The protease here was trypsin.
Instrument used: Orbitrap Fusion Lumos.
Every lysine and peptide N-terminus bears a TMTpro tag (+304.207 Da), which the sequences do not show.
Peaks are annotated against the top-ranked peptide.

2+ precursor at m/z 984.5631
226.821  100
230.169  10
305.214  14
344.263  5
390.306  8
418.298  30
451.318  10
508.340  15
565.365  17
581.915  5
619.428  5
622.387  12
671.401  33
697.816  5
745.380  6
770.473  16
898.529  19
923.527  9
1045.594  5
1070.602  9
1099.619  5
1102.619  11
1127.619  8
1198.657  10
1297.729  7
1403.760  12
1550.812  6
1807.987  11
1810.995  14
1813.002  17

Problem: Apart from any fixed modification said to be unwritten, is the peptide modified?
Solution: Modifications to report: none.

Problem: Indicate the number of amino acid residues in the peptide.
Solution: Its length is 13 residues.

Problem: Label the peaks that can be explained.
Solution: y1 (451.318), y2 (508.340), y3 (671.401), y4 (770.473), y6 (898.529), y7 (1045.594), y8 (1102.619), y11 (1403.760), y12 (1550.812), b1 (418.298), b2 (565.365), b3 (622.387), b6 (923.527), b7 (1070.602), b8 (1127.619), b9 (1198.657), b10 (1297.729), a1 (390.306), a8 (1099.619), cleaved tag (305.214)

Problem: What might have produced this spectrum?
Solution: LFGPFGFGAVYGK, probability 99%

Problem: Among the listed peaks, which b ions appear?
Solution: b1, b2, b3, b6, b7, b8, b9 and b10.

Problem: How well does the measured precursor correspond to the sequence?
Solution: The theoretical m/z is 984.5656, which gives an error of -2.5 ppm.

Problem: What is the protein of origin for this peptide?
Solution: Cysteine desulfurase (csdB, Q6MRA3), residues 230 to 242.